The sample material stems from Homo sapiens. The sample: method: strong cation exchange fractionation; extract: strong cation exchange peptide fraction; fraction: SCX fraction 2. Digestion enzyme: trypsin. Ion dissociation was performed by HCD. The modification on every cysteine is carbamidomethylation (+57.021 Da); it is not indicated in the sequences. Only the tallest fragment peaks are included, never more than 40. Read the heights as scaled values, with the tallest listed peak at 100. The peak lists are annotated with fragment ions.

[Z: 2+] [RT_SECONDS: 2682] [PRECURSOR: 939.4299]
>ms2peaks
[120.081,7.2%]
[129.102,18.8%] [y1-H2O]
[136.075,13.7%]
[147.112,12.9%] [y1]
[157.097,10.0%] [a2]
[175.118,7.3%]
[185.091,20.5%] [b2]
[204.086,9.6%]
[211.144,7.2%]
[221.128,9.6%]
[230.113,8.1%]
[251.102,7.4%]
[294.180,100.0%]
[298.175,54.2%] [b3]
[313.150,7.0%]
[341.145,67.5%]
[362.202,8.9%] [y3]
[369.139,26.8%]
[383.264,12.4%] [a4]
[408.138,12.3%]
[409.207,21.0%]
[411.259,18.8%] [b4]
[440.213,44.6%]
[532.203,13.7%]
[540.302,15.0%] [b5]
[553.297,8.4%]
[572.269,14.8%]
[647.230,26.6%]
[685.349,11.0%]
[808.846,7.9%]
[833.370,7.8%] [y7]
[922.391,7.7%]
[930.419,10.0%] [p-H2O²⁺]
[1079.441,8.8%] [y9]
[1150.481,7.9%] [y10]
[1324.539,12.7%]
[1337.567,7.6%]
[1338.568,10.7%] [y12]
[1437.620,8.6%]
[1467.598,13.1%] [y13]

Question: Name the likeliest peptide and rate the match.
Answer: SPLIESTAN(deam)MDNNQSQK, strong; alternatively SPLIESTANMDN(deam)NQSQK, very weak
Positional isomers that this scan does not fully resolve.